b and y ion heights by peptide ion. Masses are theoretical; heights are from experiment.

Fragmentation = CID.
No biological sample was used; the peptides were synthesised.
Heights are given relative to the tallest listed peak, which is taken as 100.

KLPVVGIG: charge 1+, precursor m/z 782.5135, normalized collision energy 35
707.4814  100 "b7"
654.4185  20 "y7"
594.3973  14 "b6"
541.3344  64 "y6"
537.3759  27 "b5"
438.3075  19 "b4"
345.2133  5 "y4"
339.2391  1 "b3"

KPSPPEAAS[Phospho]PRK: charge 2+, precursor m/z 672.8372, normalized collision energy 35
1198.5616  1 "b11"
1119.5194  20 "y10"
1032.4874  24 "y9"
945.4077  6 "b9"
935.4346  9 "y8"
778.4094  2 "b8"
709.3393  4 "y6"
707.3723  8 "b7"
638.3021  26 "y5"
636.3351  35 "b6"
608.7897  51 "y11 2+"
599.7844  28 "b11 2+"
567.2650  10 "y4"
560.2634  100 "y10 2+"
521.7339  30 "b10 2+"
516.7473  12 "y9 2+"
468.2209  43 "y8 2+"
419.6946  4 "y7 2+"
410.2398  1 "b4"
400.2667  42 "y3"
355.1733  3 "y6 2+"
354.1898  2 "b7 2+"
313.1870  5 "b3"
226.1550  16 "b2"

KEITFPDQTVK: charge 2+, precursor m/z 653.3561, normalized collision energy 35
1177.6100  51 "y10"
1159.5994  21 "b10"
1060.5310  8 "b9"
1048.5674  59 "y9"
959.4833  4 "b8"
935.4833  67 "y8"
834.4356  46 "y7"
831.4247  34 "b7"
716.3978  2 "b6"
687.3672  100 "y6"
619.3450  41 "b5"
590.3144  4 "y5"
589.3086  1 "y10 2+"
530.7691  3 "b9 2+"
475.2875  29 "y4"
472.2766  9 "b4"
468.2453  2 "y8 2+"
371.2289  16 "b3"
347.2289  3 "y3"
344.1872  2 "y6 2+"
258.1448  9 "b2"
246.1812  2 "y2"

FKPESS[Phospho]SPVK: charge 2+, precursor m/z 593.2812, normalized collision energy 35
1039.4496  2 "b9"
910.3918  100 "y8"
813.3390  11 "y7"
684.2964  2 "y6"
519.7470  3 "y9 2+"
502.2660  3 "b4"
470.6942  2 "b8 2+"
455.6995  8 "y8 2+"
430.2660  5 "y4"
407.1731  2 "y7 2+"
378.6518  1 "b6 2+"
343.2340  2 "y3"
276.1707  39 "b2"

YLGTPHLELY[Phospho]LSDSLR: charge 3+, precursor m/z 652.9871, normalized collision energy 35
1046.4918  1 "y8"
933.4077  2 "y7"
911.4622  2 "b8"
897.4453  9 "y15 2+"
840.9033  100 "y14 2+"
812.3925  3 "y13 2+"
791.8631  2 "b13 2+"
782.4196  1 "b7"
761.8687  12 "y12 2+"
734.3496  4 "b12 2+"
690.3781  6 "y6"
669.3355  1 "b6"
644.8129  3 "y10 2+"
634.2916  9 "b10 2+"
577.2940  11 "y5"
523.7495  5 "y8 2+"
512.7767  1 "b9 2+"
490.2620  6 "y4"
435.2238  1 "b4"
375.2350  3 "y3"
277.1547  8 "b2"

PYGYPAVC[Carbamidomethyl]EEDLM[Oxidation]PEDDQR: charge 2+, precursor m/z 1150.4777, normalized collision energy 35
1997.7780  9 "b17"
1882.7510  4 "b16"
1819.7473  35 "y15"
1767.7240  3 "b15"
1722.6946  3 "y14"
1651.6575  7 "y13"
1552.5890  24 "y12"
1541.6287  25 "b13"
1394.5933  9 "b12"
1392.5583  8 "y11"
1281.5093  21 "b11"
1263.5157  9 "y10"
1166.4823  4 "b10"
1134.4731  15 "y9"
1101.9513  2 "y18 2+"
1037.4397  6 "b9"
1020.4197  24 "y17 2+"
1019.4462  26 "y8"
991.9089  9 "y16 2+"
910.3773  32 "y15 2+"
908.3971  8 "b8"
906.3622  21 "y7"
759.3268  100 "y6"
748.3665  15 "b7"
662.2740  2 "y5"
649.2980  7 "b6"
578.2609  1 "b5"
533.2314  7 "y4"
481.2082  13 "b4"
418.2045  7 "y3"

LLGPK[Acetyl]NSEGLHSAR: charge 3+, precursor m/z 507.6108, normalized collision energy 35
704.3706  3 "y13 2+"
647.8286  100 "y12 2+"
640.3525  2 "y6"
619.3178  14 "y11 2+"
526.2928  1 "b10 2+"
485.7387  4 "y9 2+"
470.2470  15 "y4"
333.1881  1 "y3"
320.6799  2 "y6 2+"
284.1969  2 "b3"
227.1754  10 "b2"

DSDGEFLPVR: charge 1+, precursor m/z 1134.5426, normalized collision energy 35
1019.5156  77 "y9"
932.4836  5 "y8"
817.4567  100 "y7"
764.3098  1 "b7"
631.3926  19 "y5"
484.3242  2 "y4"
371.2401  2 "y3"

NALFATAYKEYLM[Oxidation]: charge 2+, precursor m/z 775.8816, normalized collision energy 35
1385.7100  85 "b12"
1365.6759  3 "y11"
1272.6259  59 "b11"
1252.5918  42 "y10"
1109.5626  23 "b10"
1105.5234  55 "y9"
1034.4863  61 "y8"
980.5200  9 "b9"
933.4387  45 "y7"
862.4015  100 "y6"
852.4250  19 "b8"
718.8602  21 "y12 2+"
699.3382  46 "y5"
693.3586  13 "b12 2+"
689.3617  22 "b7"
683.3416  13 "y11 2+"
636.8166  8 "b11 2+"
626.7996  10 "y10 2+"
618.3246  16 "b6"
571.2432  11 "y4"
555.2849  3 "b10 2+"
553.2654  4 "y9 2+"
517.7468  4 "y8 2+"
517.2769  15 "b5"
446.2398  14 "b4"
442.2006  12 "y3"
299.1714  19 "b3"
279.1373  22 "y2"